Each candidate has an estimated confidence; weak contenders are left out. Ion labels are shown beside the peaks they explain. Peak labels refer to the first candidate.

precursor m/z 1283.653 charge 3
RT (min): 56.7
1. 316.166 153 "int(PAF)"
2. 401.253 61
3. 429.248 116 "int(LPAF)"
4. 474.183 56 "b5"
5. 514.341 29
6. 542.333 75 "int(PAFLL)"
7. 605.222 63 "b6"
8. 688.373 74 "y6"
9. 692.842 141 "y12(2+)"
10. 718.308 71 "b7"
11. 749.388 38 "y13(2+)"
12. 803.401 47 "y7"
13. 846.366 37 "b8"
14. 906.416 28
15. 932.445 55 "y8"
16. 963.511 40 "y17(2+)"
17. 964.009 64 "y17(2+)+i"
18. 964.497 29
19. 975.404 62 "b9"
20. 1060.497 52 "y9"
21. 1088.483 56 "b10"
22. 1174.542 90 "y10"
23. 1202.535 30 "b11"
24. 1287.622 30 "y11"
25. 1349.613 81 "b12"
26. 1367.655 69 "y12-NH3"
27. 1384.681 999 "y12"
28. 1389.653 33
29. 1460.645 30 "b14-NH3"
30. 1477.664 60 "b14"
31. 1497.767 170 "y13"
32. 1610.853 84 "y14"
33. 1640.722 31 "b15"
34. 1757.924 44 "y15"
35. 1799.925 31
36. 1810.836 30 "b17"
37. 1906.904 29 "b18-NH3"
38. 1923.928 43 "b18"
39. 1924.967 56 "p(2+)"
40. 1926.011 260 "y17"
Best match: N(deam)SEAAMLQELNFGAYLGLPAFLLPLNQEDNTNLAR
Match confidence: good, 90%
Theoretical neutral mass: 3847.9091 Da
Backbone bonds with an ion: 22 of 34
Species: Homo sapiens
Order not fixed by the main ion series: N1-A5, G13-A14, L16-G17, P19-A20, N30-R35

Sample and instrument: The sample material stems from Homo sapiens. Sample details: strain: HSkMC; material: skeletal muscle cells; genotype: overexpression of Flag-tagged cFeimin; treatment: adenoviral infection; bait Flag-cFeimin; time: 48 h differentiation; extract: anti-Flag (DYKDDDK) agarose pull-down; fraction: gel region 75-150 kDa. The proteins were cleaved with trypsin. Fragmentation: HCD; instrument: Orbitrap Fusion.